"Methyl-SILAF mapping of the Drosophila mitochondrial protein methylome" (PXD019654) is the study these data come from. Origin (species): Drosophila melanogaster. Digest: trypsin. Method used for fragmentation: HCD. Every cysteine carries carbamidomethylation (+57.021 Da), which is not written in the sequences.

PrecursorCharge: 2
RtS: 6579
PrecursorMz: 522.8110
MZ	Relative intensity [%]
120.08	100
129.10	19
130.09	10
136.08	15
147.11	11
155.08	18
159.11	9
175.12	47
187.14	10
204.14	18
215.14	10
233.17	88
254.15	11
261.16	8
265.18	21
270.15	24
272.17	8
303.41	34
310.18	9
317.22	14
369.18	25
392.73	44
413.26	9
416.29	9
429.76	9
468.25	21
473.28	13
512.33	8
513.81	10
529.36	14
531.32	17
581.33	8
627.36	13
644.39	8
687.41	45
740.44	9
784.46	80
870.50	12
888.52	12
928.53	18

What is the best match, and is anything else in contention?
#1 FLPGVDVLGK, 0.99

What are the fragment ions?
m/z 120.08: immonium F
m/z 129.10: y1-H2O
m/z 130.09: y1-NH3
m/z 147.11: y1
m/z 155.08: internal PG
m/z 204.14: y2
m/z 233.17: a2
m/z 254.15: internal PGV
m/z 261.16: b2
m/z 317.22: y3
m/z 369.18: internal PGVD
m/z 392.73: y8²⁺
m/z 416.29: y4
m/z 468.25: internal PGVDV
m/z 513.81: precursor-H2O²⁺
m/z 531.32: y5
m/z 581.33: internal PGVDVL
m/z 687.41: y7
m/z 784.46: y8